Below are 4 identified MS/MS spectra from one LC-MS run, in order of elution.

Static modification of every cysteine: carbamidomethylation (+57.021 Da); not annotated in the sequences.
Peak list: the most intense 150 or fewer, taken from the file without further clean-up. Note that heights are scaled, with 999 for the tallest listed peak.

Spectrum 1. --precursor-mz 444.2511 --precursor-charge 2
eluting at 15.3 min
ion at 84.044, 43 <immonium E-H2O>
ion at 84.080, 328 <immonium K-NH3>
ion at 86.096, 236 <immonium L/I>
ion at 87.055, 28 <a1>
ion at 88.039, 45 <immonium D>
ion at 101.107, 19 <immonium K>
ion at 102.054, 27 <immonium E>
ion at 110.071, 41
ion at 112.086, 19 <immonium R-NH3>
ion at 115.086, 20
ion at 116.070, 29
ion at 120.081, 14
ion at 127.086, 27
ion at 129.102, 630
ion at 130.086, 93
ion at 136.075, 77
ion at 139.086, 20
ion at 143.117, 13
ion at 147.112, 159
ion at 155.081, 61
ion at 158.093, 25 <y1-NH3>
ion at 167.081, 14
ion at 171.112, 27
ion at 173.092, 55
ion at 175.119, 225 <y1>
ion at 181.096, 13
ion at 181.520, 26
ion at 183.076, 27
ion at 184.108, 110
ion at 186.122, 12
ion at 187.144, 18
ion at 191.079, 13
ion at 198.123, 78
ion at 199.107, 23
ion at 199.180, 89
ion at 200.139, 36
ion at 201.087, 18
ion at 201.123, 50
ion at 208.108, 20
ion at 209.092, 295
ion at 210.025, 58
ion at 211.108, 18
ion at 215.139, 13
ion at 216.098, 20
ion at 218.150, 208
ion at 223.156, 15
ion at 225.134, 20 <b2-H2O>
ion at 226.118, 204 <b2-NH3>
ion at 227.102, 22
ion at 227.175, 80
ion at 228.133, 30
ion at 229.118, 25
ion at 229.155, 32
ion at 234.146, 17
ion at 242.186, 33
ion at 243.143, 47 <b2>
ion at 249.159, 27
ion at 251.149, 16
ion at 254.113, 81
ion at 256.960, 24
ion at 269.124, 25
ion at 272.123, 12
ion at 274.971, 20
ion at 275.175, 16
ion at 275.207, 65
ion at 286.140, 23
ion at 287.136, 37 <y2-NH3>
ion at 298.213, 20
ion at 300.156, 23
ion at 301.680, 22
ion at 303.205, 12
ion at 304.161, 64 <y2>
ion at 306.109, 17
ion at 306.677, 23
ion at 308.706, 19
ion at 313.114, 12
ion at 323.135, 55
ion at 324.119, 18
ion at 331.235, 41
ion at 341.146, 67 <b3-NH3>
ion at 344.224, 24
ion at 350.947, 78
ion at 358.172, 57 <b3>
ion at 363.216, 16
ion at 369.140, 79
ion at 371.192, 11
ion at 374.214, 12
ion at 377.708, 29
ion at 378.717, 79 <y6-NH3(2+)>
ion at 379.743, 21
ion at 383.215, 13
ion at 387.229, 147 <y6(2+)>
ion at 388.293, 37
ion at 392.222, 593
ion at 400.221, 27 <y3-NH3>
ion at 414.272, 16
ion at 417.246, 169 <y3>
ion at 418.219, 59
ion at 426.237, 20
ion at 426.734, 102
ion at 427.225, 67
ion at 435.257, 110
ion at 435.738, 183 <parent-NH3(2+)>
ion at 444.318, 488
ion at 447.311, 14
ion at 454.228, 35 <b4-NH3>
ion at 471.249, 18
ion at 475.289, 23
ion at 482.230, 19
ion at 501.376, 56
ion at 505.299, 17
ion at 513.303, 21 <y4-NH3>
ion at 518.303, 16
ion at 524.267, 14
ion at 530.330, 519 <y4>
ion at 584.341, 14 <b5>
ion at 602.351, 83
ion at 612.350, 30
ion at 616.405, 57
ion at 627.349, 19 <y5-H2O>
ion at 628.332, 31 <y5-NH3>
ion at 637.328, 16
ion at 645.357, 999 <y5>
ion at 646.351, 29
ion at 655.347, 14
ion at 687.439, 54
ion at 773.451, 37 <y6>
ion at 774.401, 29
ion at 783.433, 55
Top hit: NKDLLER
Probability correct: 99%
Explained intensity: 40%; Bond coverage: 6 of 6
Further peaks fit a co-eluting peptide: EAADIIKK, 2+, precursor 444.26. Ions: 147.112 = y1; 201.087 = b2; 272.123 = b3; 275.207 = y2; 388.293 = y3; 501.376 = y4; 616.405 = y5; 687.439 = y6

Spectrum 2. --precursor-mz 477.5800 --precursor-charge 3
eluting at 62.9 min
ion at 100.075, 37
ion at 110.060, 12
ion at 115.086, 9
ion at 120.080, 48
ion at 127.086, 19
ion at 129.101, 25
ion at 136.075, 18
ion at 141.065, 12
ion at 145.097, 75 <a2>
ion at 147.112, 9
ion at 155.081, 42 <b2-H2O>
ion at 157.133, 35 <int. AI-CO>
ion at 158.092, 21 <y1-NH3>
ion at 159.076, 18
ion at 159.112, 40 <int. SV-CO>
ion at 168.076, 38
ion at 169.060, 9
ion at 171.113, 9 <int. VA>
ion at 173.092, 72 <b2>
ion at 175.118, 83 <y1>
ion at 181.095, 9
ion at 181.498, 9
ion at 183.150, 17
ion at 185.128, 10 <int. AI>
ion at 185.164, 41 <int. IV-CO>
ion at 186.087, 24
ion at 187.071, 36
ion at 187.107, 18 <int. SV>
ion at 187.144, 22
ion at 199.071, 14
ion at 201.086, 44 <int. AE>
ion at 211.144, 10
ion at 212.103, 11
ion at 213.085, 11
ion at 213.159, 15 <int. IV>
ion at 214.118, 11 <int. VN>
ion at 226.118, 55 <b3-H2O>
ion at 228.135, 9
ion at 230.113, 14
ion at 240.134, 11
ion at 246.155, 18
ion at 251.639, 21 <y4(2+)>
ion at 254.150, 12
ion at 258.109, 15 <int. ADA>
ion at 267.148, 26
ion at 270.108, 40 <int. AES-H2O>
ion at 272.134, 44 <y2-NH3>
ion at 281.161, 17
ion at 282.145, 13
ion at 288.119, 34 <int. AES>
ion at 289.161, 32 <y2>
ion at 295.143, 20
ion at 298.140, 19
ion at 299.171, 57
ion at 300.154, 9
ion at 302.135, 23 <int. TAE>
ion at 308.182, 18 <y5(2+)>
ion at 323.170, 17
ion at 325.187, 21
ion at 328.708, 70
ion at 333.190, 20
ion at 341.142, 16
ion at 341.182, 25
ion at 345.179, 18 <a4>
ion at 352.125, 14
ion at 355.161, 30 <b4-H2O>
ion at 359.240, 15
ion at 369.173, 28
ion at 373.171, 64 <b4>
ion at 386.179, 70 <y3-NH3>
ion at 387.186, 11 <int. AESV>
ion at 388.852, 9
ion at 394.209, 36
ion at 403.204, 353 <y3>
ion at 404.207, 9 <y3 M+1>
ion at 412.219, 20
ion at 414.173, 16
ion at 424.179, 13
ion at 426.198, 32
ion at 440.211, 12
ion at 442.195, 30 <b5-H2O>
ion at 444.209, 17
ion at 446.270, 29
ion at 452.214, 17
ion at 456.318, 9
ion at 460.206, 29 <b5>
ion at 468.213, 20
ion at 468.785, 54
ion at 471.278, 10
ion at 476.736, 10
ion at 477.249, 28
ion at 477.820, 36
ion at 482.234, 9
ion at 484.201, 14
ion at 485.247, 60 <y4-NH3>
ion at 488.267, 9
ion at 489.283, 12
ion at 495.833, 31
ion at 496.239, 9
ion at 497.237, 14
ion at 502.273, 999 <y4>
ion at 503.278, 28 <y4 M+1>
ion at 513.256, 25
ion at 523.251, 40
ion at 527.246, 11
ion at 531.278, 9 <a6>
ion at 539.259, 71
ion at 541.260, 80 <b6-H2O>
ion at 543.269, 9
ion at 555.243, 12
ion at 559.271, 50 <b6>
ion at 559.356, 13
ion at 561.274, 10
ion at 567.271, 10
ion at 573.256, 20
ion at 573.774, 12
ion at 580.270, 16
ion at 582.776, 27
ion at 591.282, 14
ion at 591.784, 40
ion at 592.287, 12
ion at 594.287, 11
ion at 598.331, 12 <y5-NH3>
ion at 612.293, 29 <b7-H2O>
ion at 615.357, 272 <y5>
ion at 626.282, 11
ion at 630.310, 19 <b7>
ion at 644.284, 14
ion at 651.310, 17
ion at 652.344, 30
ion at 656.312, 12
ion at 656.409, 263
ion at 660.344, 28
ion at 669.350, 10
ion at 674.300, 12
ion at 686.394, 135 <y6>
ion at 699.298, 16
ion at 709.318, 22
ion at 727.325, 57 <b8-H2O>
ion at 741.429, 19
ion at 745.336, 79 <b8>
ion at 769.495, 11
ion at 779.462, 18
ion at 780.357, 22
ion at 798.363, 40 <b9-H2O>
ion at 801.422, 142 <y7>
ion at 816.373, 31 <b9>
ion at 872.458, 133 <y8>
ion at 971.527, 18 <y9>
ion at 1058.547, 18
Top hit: ATAESVADAIVNNR
Probability correct: 99%
Explained intensity: 62%; Bond coverage: 11 of 13
Further peaks fit a co-eluting peptide: GEIPITIGR, 2+, precursor 478.28. Ions: 187.071 = b2; 300.154 = b3; 446.270 = y4; 559.356 = y5; 656.409 = y6; 769.495 = y7

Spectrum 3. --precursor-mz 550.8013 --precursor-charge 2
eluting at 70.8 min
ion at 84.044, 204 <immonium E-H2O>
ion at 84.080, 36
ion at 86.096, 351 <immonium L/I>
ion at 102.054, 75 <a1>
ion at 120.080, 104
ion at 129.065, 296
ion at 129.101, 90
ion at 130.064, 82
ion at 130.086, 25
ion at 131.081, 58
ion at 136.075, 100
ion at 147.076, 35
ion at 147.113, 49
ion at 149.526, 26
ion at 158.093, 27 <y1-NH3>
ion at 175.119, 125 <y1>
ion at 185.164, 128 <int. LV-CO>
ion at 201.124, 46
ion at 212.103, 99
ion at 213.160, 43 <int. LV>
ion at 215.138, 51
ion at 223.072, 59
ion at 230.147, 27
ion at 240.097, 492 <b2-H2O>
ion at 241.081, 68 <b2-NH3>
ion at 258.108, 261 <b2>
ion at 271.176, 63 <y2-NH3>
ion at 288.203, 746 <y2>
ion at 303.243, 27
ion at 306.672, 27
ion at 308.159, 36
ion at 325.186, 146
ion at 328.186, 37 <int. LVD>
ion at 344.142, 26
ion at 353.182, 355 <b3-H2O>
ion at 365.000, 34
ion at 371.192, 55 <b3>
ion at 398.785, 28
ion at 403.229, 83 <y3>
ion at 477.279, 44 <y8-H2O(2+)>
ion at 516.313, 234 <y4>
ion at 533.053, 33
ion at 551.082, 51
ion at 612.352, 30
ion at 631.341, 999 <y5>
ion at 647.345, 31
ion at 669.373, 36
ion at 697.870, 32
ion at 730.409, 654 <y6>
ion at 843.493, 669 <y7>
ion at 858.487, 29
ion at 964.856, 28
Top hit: EQLVDLDLR
Probability correct: 99%
Explained intensity: 76%; Bond coverage: 7 of 8

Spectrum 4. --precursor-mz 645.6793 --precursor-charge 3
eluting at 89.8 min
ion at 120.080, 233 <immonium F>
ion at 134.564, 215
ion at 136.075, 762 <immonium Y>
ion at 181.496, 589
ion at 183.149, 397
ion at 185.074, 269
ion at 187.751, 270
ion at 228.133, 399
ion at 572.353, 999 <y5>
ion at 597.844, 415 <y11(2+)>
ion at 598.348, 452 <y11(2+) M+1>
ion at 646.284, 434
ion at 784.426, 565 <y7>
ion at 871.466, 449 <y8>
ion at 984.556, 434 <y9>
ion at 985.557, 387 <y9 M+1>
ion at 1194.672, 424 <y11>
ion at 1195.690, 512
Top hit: YSEITFPILSPDPATKR
Probability correct: 90%
Explained intensity: 62%; Bond coverage: 5 of 16

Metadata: Material from Lathyrus oleraceus was analysed. The proteins underwent trypsin digestion. Run on Orbitrap Eclipse.